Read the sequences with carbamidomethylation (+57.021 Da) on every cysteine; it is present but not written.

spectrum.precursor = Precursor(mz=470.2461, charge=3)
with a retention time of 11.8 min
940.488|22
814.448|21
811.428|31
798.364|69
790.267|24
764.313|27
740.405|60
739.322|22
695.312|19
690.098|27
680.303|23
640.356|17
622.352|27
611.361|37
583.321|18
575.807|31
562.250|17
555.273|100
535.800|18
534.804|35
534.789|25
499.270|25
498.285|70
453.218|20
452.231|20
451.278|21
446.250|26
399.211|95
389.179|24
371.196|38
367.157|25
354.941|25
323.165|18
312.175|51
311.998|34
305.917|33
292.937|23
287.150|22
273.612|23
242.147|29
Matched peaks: y2 +HR 312.175, y3 +S 399.211, y4 +V 498.285, y5 +I 611.361, y6 +E 740.405, y7 +A 811.428, y8 +E 940.488, y9²⁺ +K 534.789, y10²⁺ +P 583.321, b7 798.364
Possible identities:
1) ENPKEAEIVSHR - near certain
Calculated monoisotopic mass: 1407.7106 Da
Precursor mass error: +4.1 ppm
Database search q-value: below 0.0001
Protein: Proline--tRNA ligase (proS, Q57DT1)
Position in protein: 13-24
Protein's organism: Brucella abortus
Measured neutral mass: 1407.716 Da

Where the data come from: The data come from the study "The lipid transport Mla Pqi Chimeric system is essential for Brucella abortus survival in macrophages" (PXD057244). The biological source of the sample is Brucella abortus. Conditions of this sample: material: cell lysate; extract: Strep-tag affinity pull-down of MpcA (MagStrep XT beads). The proteins were cleaved with trypsin. Instrument | timsTOF Pro.